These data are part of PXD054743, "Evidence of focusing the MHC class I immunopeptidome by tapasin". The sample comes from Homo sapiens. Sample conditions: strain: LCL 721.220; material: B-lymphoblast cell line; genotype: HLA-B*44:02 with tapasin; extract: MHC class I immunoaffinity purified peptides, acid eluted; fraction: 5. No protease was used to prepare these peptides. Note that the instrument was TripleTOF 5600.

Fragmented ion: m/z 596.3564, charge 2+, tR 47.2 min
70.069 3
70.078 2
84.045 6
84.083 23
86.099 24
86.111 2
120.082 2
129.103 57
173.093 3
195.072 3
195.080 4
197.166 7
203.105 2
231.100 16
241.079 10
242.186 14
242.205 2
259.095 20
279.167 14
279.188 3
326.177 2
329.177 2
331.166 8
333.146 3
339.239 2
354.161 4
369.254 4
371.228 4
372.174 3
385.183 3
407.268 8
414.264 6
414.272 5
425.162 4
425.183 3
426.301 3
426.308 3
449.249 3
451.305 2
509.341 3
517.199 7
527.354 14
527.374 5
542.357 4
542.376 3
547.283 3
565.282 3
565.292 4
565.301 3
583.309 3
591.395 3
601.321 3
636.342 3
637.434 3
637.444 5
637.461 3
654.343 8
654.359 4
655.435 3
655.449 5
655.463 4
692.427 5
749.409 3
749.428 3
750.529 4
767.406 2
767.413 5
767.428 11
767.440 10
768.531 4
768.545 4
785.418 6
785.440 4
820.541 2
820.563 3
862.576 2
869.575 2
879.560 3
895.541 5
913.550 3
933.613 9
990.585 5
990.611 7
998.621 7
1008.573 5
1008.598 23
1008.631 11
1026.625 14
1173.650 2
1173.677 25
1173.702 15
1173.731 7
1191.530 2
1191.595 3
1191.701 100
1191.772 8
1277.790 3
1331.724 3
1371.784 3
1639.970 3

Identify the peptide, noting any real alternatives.
EELKTAIKLF
ID confidence: 0.99

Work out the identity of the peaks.
precursor	1191.701
imm L/I	86.099
b9-18	1008.598
b2	259.095
a2	231.100
b9	1026.625
y2	279.167
b7-18	767.428
b2-18	241.079
y8	933.613
y3	407.268
b6-18	654.343
imm E-18	84.045
y6	692.427
b8-18	895.541
internal LKTA	414.272
internal ELK	371.228
b3-18	354.161
b7	785.440
b5-18	583.309
y5	591.395
internal AIKL	426.308
b8	913.550
b5	601.321
b3	372.174
imm F	120.082
y7	820.541

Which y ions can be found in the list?
y2, y3, y5, y6, y7 and y8.

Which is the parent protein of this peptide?
UDP-N-acetylglucosamine transferase subunit ALG13 (ALG13, Q9NP73), residues 379 to 388.

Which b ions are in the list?
b2, b3, b5, b7, b8 and b9.

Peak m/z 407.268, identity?
The peak at m/z 407.268 is the ion y3, which here means the last 3 residues (KLF), charge 1+.